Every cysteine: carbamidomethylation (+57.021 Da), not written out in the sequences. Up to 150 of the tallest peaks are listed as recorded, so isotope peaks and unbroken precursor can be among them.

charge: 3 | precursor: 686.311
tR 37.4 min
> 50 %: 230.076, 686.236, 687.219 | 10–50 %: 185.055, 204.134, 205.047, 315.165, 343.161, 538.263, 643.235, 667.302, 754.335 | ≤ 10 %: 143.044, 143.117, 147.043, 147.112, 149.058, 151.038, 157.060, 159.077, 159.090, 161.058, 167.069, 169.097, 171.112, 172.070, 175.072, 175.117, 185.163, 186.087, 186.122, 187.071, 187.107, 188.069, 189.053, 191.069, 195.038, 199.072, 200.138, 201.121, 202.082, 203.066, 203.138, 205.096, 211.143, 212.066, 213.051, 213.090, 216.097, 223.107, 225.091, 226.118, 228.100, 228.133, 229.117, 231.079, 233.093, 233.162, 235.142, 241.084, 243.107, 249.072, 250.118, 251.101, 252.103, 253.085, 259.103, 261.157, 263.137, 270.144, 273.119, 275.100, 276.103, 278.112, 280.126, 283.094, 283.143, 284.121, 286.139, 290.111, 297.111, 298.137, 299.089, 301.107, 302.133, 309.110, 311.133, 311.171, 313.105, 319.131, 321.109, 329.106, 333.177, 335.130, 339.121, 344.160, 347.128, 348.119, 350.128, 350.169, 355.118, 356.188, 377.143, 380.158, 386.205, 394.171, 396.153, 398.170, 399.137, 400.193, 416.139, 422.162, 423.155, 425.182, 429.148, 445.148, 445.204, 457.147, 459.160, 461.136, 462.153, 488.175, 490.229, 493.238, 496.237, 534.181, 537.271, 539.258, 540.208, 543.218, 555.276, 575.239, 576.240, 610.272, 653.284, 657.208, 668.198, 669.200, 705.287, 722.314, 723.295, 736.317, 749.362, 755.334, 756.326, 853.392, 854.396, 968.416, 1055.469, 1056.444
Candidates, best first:
* DNIFYSYVSDVSGNYEGK	0.99
Monoisotopic mass: 2055.9062 Da
Taxon: Saccharomyces cerevisiae
Neutral mass: 2055.911 Da
Stretches of unproven order: D1-N2, S6-V8
Annotation: y1 at 147.112, y2 at 204.134, y3 at 333.177, y4 at 496.237, y5 at 610.272, y6 at 667.302, y7 at 754.335, y8 at 853.392, y9 at 968.416, y10 at 1055.469, b2 at 230.076, b3 at 343.161, b4 at 490.229, b5 at 653.284, y2-H2O at 186.122, y2-NH3 at 187.107, y7-H2O at 736.317, b2-H2O at 212.066, b2-NH3 at 213.051, b6-H2O at 722.314, b6-NH3 at 723.295, a2 at 202.082, a3 at 315.165, int. SGN at 259.103, int. VSD-H2O at 284.121, int. VSD at 302.133, int. SYV at 350.169, int. FYS-H2O at 380.158, int. FYS at 398.170, int. SGNY at 422.162, int. NIFY at 538.263, b2 iso1 at 231.079, y7 iso1 at 755.334, y8 iso1 at 854.396

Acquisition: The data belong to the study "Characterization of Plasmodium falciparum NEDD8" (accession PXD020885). The sample under study is from Saccharomyces cerevisiae. Conditions of this sample: strain: BY4741; material: anti-HA immunoprecipitate of cell lysate; genotype: rub1 deletion expressing HA-tagged P. falciparum NEDD8; treatment: anti-HA immunoprecipitation; medium: YPD; extract: in-gel tryptic digest. Digest: trypsin. Instrument: Q Exactive HF (fragmentation by HCD).